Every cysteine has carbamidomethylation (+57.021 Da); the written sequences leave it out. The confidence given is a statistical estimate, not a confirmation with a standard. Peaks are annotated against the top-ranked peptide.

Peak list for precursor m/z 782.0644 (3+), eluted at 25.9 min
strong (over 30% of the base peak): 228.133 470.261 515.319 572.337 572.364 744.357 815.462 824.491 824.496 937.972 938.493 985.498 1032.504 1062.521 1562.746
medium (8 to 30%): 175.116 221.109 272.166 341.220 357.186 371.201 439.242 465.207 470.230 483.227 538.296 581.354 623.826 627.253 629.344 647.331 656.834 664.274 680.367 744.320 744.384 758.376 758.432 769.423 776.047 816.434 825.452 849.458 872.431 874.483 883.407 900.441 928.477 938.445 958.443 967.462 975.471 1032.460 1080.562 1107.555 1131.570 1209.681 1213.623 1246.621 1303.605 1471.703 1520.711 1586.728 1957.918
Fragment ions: 175.116: y1, 515.319: y5, 572.364: y6, 758.432: y7, 815.462: y8, 975.471: y9, 1032.504: y10, 1131.570: y11, 1246.621: y12, 623.826: y12++, 680.367: y13++, 937.972: y18++, 228.133: b2, 341.220: b3, 470.261: b4, 872.431: b8, 985.498: b9, 1213.623: b11, 1586.728: b15, 1957.918: b19, 371.201: y7-NH3++, 958.443: y9-NH3, 1107.555: y21-NH3++, 967.462: b9-H2O, 1080.562: b10-H2O, 776.047: parent-H2O+++
Rank 1: LNLEPGM[Oxidation]TLLDVGCGWGGALVR [very strong, 99%]
Mods: oxidation on M7; Monoisotopic mass: 2343.1715 Da; Bond coverage: 15 of 21

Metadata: The study checks expression of a recombinant fusion protein (MPB70 C-terminal region with the SARS-CoV-2 spike receptor-binding domain) in Mycobacterium bovis BCG. Culture filtrate and cell lysate of parental BCG and recombinant BCG 70C-RBD were separated by SDS-PAGE, and bands near 40 and 60 kDa were analysed by LC-MS/MS. Recorded for this sample: organism: Mycobacterium bovis BCG; medium: Sauton medium; extract: SDS-PAGE gel band, in-gel trypsin digest. Proteins were cut into peptides with trypsin. Spectrometer: TripleTOF 5600.